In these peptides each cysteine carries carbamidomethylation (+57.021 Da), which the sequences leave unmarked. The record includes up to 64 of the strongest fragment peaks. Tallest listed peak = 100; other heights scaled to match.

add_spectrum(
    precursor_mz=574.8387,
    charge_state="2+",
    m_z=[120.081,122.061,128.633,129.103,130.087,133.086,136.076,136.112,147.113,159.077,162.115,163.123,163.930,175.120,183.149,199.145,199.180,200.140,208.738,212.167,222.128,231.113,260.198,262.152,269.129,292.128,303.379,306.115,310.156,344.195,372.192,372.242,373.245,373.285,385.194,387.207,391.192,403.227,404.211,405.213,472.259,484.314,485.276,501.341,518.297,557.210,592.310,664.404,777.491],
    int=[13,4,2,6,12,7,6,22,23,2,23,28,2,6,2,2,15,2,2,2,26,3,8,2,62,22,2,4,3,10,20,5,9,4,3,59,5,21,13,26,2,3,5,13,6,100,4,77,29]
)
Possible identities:
* [Gln->pyro-Glu]-QFIIYQLLK | near certain, 99%
Formula: C58H89N11O13; Calculated mass: 1147.6641 Da; Backbone bonds with an ion: 6 of 8; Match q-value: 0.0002; Organism: Trypanosoma brucei; Observed mass: 1147.663 Da; Order taken from the database: Q1-I3
Labelled peaks: 120.08 = imm(F) | 129.10 = y1-H2O | 130.09 = y1-NH3 | 136.08 = imm(Y) | 147.11 = y1 | 231.11 = a2 | 260.20 = y2 | 344.20 = a3 | 372.19 = b3 | 373.29 = y3 | 405.21 = int IYQ | 484.31 = y4-NH3 | 485.28 = b4 | 501.34 = y4 | 518.30 = int IIYQ | 664.40 = y5 | 777.49 = y6

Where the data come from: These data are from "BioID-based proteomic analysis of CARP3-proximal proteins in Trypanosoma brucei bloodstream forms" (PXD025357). Organism of origin: Trypanosoma brucei. Sample conditions: material: cells; time: bloodstream form. Protease: trypsin. The data come from Q Exactive. Processing: isotope clusters collapsed and converted to charge 1; other peaks left as measured.